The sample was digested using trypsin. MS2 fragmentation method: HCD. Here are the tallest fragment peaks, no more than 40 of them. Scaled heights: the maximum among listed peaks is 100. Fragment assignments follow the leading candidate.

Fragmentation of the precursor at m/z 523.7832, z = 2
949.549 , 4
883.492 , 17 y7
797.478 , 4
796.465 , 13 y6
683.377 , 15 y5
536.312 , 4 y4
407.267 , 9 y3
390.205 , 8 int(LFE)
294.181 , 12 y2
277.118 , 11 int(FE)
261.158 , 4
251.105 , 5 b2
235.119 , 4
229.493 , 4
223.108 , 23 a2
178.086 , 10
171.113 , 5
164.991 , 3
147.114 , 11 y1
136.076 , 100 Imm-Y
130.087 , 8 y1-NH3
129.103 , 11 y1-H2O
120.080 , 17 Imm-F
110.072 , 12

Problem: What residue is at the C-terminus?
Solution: K = lysine.

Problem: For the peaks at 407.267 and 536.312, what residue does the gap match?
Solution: The gap comes to 129.045. The residue that fits is glutamate (E), residue mass 129.043.

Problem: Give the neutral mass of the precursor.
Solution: By the relation M = (m/z − 1.00728) × 2, M is 1045.552 Da.

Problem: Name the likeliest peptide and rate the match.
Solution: YSLFELFK
How sure: confident
Competing matches: -

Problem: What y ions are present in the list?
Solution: y1, y2, y3, y4, y5, y6 and y7.